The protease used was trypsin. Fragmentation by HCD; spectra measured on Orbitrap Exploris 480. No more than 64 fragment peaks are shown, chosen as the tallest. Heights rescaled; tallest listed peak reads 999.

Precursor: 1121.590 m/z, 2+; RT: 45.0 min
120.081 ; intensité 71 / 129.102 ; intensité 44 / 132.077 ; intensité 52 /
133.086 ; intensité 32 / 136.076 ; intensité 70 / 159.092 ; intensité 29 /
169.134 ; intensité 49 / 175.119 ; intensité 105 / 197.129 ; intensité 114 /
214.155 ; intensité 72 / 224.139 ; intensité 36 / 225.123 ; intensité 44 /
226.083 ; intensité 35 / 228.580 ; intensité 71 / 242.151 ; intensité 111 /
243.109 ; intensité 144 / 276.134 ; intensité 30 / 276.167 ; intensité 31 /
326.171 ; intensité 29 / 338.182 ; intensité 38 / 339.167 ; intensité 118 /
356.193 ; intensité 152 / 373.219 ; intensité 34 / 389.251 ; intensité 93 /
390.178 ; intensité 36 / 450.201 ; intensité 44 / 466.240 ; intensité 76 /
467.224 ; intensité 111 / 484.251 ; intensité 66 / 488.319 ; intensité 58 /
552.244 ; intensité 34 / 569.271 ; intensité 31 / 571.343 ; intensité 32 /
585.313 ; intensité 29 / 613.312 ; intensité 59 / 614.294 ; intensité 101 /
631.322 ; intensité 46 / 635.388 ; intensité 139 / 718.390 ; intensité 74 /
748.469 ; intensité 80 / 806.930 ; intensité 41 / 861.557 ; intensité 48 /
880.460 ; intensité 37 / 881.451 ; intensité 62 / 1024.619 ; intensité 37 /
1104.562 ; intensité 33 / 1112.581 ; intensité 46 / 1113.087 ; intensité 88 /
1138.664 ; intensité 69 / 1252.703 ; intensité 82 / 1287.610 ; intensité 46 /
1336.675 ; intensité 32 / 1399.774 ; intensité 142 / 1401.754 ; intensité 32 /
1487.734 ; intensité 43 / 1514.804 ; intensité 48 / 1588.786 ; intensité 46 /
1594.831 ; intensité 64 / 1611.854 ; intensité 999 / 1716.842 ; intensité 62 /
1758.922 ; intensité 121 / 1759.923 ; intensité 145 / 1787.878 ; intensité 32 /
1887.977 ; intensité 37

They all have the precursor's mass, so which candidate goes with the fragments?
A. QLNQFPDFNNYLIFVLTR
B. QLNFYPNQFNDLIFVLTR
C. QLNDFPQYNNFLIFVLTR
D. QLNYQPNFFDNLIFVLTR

It is A, QLNQFPDFNNYLIFVLTR.

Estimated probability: 99%
Marked peaks: 120.081 is immonium F, 136.076 is immonium Y, 175.119 is y1+, 214.155 is a2+, 224.139 is b2-H2O+, 225.123 is b2-NH3+, 242.151 is b2+, 243.109 is internal NQ, 276.134 is internal QF, 276.167 is y2+, 338.182 is b3-H2O+, 339.167 is b3-NH3+, 356.193 is b3+, 389.251 is y3+, 390.178 is internal NQF, 466.240 is b4-H2O+, 467.224 is b4-NH3+, 484.251 is b4+, 488.319 is y4+, 613.312 is b5-H2O+, 614.294 is b5-NH3+, 631.322 is b5+, 635.388 is y5+, 748.469 is y6+, 861.557 is y7+, 1024.619 is y8+, 1112.581 is prec-H2O++, 1113.087 is prec-H2O++ isotope, 1138.664 is y9+, 1252.703 is y10+, 1399.774 is y11+, 1514.804 is y12+, 1594.831 is y13-NH3+, 1611.854 is y13+, 1758.922 is y14+, 1759.923 is y14+ isotope